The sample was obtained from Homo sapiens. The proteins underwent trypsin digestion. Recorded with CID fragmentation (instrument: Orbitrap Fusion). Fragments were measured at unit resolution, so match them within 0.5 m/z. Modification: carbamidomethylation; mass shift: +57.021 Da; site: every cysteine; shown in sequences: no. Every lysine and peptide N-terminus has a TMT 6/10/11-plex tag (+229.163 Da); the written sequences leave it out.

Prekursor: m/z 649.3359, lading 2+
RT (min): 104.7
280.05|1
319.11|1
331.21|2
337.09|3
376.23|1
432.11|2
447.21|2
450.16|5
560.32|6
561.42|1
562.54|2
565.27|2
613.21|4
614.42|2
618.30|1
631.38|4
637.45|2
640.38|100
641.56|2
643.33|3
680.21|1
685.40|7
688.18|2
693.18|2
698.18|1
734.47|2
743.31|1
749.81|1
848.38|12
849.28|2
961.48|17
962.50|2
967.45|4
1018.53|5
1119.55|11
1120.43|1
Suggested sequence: TPSGLYLGTC [very strong, 99%]
Modifications: only the fixed ones; Monoisotopic mass: 1296.6587 Da; Explained intensity: 82%; Backbone bonds with an ion: 6 of 9; Protein: Basement membrane-specific heparan sulfate proteoglycan core protein (HSPG2, P98160); Residues: 1147-1156; Species: Homo sapiens
Fragment matches:
280.05|1 (y2)
319.11|1 (?)
331.21|2 (b1)
337.09|3 (y3)
376.23|1 (?)
432.11|2 (y4-H2O)
447.21|2 (?)
450.16|5 (y4)
560.32|6 (?)
561.42|1 (?)
562.54|2 (?)
565.27|2 (?)
613.21|4 (y5)
614.42|2 (?)
618.30|1 (?)
631.38|4 (?)
637.45|2 (?)
640.38|100 (parent-H2O^2+)
641.56|2 (?)
643.33|3 (?)
680.21|1 (?)
685.40|7 (b5)
688.18|2 (?)
693.18|2 (?)
698.18|1 (?)
734.47|2 (?)
743.31|1 (?)
749.81|1 (?)
848.38|12 (b6)
849.28|2 (b6 isotope)
961.48|17 (b7)
962.50|2 (b7 isotope)
967.45|4 (y9)
1018.53|5 (b8)
1119.55|11 (b9)
1120.43|1 (b9 isotope)